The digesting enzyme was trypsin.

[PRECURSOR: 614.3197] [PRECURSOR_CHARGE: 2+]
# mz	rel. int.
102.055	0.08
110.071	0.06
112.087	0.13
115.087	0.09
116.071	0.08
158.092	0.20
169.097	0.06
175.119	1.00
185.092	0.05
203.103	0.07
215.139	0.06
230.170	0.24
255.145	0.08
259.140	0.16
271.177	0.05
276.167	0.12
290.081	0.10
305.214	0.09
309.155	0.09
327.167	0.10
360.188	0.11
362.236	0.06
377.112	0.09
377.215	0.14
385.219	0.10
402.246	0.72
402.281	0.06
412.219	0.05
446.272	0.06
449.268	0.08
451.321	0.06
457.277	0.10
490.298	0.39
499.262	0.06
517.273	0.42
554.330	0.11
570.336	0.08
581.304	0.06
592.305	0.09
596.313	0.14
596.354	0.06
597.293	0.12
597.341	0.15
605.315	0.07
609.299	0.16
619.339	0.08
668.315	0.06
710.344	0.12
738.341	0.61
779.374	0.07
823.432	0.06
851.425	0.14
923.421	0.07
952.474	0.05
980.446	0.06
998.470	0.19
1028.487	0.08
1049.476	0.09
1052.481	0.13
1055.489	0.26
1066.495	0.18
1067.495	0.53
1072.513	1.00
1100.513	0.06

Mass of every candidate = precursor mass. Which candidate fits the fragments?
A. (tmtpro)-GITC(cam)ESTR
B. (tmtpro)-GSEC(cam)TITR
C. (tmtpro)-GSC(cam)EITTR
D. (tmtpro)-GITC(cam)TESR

C, which is (tmtpro)-GSC(cam)EITTR.

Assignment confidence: high, 99%
Explained peaks: y1 (175.119), y2 (276.167), y3 (377.215), y4 (490.298), y5 (619.339), y6 (779.374), b1 (362.236), b2 (449.268), b3 (609.299), b4 (738.341), b5 (851.425), b6 (952.474), y1-17 (158.092), y2-17 (259.140), y3-17 (360.188), a3 (581.304), a4 (710.344), a5 (823.432), prec-18(2+) (605.315), SC(cam)E internal (377.112), imm(E) (102.055), imm(R-17) (112.087), tag ion (305.214)